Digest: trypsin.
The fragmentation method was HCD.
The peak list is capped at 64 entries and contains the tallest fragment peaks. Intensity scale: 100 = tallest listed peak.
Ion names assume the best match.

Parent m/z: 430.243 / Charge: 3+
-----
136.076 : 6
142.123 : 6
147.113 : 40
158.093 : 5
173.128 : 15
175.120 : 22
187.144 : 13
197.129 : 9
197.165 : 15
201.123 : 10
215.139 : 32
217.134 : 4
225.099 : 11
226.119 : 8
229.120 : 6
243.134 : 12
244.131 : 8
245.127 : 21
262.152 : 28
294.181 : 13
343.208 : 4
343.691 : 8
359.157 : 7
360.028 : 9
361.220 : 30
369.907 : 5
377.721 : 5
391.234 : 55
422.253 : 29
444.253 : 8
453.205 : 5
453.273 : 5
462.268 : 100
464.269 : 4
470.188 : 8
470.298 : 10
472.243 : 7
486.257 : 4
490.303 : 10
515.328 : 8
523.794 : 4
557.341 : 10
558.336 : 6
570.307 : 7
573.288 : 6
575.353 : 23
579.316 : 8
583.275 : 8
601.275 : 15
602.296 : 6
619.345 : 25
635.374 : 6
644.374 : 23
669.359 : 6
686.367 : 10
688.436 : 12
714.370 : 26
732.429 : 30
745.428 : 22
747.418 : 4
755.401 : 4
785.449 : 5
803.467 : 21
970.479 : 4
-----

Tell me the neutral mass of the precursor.
The calculation (m/z − 1.00728) × 3 returns 1287.707 Da.

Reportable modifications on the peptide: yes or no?
None to report.

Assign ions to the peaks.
{"y1+": 175.120, "y2+": 262.152, "y3+": 361.220, "y4+": 462.268, "y5+": 575.353, "y6+": 688.436, "y7+": 803.467, "y9++": 523.794, "b2+": 243.134, "b4+": 486.257, "b6+": 714.370, "y1-NH3+": 158.093, "y2-NH3+": 245.127, "y3-H2O+": 343.208, "y4-H2O+": 444.253, "y5-H2O+": 557.341, "y7-H2O+": 785.449, "y10-H2O++": 579.316, "b5-H2O+": 583.275, "a2+": 215.139, "TV-CO internal": 173.128, "TV internal": 201.123, "DL internal": 229.120, "DK internal": 244.131, "DKD internal": 359.157, "DKDL internal": 472.243}

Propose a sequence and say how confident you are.
LEDKDLLTVSR (0.99)
Another precursor seems to contribute: KIEVPFK/2 at m/z 430.77, with y1+ 147.113, y2+ 294.181, y3+ 391.234, b4+ 470.298, y4+ 490.303, y5+ 619.345, y6+ 732.429